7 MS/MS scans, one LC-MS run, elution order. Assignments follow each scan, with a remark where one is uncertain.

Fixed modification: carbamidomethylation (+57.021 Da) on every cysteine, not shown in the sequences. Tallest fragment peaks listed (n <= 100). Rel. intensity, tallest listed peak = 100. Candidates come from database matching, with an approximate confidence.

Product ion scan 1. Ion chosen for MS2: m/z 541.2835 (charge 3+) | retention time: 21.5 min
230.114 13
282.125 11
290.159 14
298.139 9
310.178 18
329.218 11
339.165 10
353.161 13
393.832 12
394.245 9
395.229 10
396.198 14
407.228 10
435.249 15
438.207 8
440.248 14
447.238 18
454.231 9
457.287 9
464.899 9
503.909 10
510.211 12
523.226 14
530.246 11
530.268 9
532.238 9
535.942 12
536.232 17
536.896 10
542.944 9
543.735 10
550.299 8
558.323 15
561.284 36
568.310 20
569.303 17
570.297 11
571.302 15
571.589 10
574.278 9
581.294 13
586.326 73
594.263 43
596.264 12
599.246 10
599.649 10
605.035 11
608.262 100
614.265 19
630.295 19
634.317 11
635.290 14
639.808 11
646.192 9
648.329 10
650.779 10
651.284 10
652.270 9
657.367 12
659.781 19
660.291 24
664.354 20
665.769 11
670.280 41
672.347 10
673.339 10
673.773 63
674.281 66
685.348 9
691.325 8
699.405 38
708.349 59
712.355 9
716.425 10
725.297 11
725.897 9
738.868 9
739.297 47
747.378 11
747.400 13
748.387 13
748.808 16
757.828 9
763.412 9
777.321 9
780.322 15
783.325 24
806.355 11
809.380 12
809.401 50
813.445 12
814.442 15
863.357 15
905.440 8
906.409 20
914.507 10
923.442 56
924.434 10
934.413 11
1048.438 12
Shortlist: unassigned
Measured neutral mass: 1620.829 Da

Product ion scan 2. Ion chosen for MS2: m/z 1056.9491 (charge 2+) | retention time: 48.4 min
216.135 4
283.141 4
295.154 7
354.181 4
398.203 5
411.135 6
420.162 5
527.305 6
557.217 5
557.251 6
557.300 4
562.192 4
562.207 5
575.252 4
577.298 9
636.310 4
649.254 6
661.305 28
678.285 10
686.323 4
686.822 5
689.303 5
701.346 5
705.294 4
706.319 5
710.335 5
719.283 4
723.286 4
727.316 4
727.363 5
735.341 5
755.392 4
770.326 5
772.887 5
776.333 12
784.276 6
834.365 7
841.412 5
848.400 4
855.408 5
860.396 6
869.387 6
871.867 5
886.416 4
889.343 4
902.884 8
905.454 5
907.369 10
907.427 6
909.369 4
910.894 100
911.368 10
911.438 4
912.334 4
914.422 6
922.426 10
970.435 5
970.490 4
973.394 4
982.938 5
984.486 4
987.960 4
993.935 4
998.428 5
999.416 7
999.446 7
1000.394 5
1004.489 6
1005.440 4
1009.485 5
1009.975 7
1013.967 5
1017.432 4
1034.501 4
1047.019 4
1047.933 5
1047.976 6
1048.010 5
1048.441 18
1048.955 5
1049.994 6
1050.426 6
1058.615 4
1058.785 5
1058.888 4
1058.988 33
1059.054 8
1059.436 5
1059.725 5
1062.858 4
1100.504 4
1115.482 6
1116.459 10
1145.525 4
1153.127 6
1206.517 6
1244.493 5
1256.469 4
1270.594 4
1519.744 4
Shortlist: {"YEPGQFFEAHMDGEYHR": "85%"}
Modified residues: none
Molecular formula: C95H125N25O29S
Calculated mass: 2111.8796 Da
Explained intensity: 33%
Backbone bonds with an ion: 7 of 16
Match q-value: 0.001
Measured neutral mass: 2111.884 Da
Identified fragments:
y5	661.305
y6	776.333
y7	907.369
y9	1115.482
y10	1244.493
y15++	910.894
b5	575.252
b7	869.387
b8	998.428
b10	1206.517
y2-NH3	295.154
b6-NH3	705.294
a8	970.435
p-H2O++	1047.933
p-NH3++	1048.441
int. PGQ	283.141
int. PGQFFE	706.319

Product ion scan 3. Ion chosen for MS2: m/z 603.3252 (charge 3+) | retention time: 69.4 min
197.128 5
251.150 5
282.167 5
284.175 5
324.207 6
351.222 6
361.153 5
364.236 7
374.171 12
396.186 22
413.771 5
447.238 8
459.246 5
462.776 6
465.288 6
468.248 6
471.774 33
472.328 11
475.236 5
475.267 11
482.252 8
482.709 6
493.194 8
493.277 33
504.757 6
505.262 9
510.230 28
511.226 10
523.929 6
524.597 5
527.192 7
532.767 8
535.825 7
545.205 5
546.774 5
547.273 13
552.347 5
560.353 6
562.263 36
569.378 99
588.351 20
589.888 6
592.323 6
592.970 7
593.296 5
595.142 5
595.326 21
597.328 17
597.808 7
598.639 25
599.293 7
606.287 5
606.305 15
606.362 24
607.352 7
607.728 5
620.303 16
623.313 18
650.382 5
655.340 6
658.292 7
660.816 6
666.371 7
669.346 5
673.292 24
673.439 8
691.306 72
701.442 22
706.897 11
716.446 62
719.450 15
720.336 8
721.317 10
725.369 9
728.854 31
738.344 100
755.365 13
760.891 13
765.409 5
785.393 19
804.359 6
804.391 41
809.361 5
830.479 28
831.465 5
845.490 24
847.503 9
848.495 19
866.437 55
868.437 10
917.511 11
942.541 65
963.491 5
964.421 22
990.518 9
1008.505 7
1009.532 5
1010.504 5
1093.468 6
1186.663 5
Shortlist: {"QGLD[Dehydrated]NLDKPEFPLAIR": "80%"}
Measured neutral mass: 1806.954 Da
Identified fragments:
y4	472.328
y5	569.378
y6	716.446
y7	845.490
y8	942.541
y8++	471.774
y9++	535.825
y12++	706.897
b4	396.186
b5	510.230
b6	623.313
b7	738.344
b8	866.437
b9	963.491
b9++	482.252
b10++	546.774
b11++	620.303
b13++	725.369
b14++	760.891
y5-NH3	552.347
b6-NH3	606.287
b7-H2O	720.336
b7-NH3	721.317
p-H2O+++	597.328
int. PEF	374.171

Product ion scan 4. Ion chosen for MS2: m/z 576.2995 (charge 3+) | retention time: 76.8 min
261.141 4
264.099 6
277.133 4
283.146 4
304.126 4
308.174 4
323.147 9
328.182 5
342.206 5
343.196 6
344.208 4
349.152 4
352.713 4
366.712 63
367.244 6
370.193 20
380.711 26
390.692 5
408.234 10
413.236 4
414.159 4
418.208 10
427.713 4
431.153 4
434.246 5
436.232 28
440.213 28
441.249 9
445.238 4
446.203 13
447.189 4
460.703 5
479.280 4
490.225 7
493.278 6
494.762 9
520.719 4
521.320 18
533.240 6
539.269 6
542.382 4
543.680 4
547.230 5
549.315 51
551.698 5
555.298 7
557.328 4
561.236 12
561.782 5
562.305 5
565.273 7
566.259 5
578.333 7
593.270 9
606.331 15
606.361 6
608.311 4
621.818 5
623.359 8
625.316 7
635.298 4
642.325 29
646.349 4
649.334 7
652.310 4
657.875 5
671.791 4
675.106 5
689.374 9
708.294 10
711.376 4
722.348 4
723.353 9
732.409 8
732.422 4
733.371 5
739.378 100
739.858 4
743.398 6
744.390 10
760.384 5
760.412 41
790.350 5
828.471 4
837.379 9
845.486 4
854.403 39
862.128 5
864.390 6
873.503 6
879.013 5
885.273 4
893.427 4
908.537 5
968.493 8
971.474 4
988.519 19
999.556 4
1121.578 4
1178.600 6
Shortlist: {"HANLIGT[Dehydrated]ALDPSNFFK": "90%"}
Modified residues: dehydration on T7
Molecular formula: C80H119N21O22
Calculated mass: 1725.8839 Da
Explained intensity: 52%
Backbone bonds with an ion: 11 of 15
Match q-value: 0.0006
Measured neutral mass: 1725.877 Da
Identified fragments:
y3	441.249
y4	555.298
y5	642.325
y6	739.378
y6++	370.193
y7	854.403
y7++	427.713
y10	1121.578
y11	1178.600
y12++	646.349
b3	323.147
b4	436.232
b5	549.315
b6	606.331
b7	689.374
b8	760.412
b8++	380.711
b9	873.503
b10	988.519
b10++	494.762
y6-NH3	722.348
y7-NH3	837.379
b8-NH3	743.398
a4	408.234
a5	521.320
int. SNF	349.152
int. PSNF	446.203
int. PSNFF	593.270

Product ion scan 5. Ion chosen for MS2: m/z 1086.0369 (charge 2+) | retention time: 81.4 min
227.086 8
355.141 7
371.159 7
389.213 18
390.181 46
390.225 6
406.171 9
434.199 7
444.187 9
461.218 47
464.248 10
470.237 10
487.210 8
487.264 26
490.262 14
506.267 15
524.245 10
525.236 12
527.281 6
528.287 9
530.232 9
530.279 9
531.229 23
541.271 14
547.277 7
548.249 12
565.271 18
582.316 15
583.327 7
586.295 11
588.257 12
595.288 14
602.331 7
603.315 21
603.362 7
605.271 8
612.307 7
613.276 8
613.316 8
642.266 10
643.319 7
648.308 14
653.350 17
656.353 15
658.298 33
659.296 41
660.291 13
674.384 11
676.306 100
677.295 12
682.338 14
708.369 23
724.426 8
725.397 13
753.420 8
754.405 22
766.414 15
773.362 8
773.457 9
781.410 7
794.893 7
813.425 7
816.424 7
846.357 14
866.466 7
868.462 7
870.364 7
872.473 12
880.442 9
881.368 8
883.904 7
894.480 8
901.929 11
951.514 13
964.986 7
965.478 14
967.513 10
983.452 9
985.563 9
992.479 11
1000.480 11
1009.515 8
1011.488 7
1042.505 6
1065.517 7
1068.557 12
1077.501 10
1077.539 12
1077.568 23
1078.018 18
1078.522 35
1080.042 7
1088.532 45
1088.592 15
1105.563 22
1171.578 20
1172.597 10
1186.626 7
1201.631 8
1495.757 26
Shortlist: {"NQFASQPQVYNQFLDIMK": "75%"}
Measured neutral mass: 2170.059 Da
Identified fragments:
y4	506.267
y6	766.414
y7	894.480
y9	1171.578
y9++	586.295
y12	1495.757
y16++	964.986
b3	390.181
b4	461.218
b5	548.249
b6	676.306
b7	773.362
b9	1000.480
y5-NH3	602.331
b4-NH3	444.187
b5-H2O	530.232
b5-NH3	531.229
b6-H2O	658.298
b9-NH3	983.452
a6	648.308
int. YNQ	406.171

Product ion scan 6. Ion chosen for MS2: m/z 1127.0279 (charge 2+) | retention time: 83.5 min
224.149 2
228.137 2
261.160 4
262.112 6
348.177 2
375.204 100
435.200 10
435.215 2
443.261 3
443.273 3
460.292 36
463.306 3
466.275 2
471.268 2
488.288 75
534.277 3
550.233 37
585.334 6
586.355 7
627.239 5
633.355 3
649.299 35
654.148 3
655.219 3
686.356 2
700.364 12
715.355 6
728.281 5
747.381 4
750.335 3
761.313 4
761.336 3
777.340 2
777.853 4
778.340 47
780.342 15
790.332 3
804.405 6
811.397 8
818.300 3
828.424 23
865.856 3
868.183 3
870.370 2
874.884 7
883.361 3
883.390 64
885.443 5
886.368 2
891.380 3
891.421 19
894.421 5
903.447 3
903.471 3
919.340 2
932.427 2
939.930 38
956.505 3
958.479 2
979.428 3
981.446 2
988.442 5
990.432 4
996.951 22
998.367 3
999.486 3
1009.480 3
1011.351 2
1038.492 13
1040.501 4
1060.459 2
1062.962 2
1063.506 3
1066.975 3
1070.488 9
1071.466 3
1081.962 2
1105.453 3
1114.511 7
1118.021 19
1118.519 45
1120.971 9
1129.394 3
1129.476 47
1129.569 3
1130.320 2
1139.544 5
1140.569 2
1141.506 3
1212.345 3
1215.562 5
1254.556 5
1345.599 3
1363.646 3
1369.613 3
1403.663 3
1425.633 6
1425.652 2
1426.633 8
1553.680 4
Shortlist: unidentified
Measured neutral mass: 2252.041 Da

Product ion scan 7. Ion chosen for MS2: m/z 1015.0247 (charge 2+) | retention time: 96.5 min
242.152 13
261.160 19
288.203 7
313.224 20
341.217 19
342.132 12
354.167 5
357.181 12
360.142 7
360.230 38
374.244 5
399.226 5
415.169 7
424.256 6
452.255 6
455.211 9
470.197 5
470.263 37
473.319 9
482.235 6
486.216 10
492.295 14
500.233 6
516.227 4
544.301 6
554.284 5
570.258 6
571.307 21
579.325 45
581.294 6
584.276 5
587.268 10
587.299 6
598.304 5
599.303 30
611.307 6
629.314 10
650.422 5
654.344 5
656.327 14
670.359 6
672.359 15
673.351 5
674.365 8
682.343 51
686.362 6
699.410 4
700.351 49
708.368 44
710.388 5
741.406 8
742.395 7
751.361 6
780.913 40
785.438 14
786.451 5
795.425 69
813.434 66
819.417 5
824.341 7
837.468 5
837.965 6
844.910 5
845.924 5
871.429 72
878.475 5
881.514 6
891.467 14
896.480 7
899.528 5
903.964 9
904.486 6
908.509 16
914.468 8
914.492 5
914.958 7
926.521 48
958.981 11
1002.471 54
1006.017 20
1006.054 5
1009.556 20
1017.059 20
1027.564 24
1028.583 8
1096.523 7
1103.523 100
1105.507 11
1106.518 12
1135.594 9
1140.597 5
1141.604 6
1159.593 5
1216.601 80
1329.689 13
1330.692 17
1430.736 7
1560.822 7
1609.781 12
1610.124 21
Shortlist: {"LAGVEETILTM[Oxidation]YE[Methyl]GGFLR": "85%"}
Modified residues: oxidation on M11 and methylation on E13
Molecular formula: C91H145N21O29S
Calculated mass: 2028.0238 Da
Explained intensity: 56%
Backbone bonds with an ion: 10 of 17
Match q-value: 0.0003
Measured neutral mass: 2028.035 Da
Identified fragments:
y2	288.203
y4	492.295
y8	1002.471
y9	1103.523
y10	1216.601
y11	1329.689
y12	1430.736
y14++	844.910
b3	242.152
b4	341.217
b5	470.263
b6	599.303
b7	700.351
b8	813.434
b9	926.521
b10	1027.564
y6-H2O	674.365
b5-H2O	452.255
b6-H2O	581.294
b7-H2O	682.343
b8-H2O	795.425
b9-H2O	908.509
b10-H2O	1009.556
a4	313.224
a6	571.307
a7	672.359
a8	785.438
p-H2O++	1006.017
int. FL	261.160
int. EET-H2O	342.132
int. EET	360.142
y11 13C	1330.692

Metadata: Source organism: Adineta vaga. Sample conditions: material: whole animal soluble protein extract. Proteolysis was carried out with trypsin. Spectra were acquired on timsTOF Pro.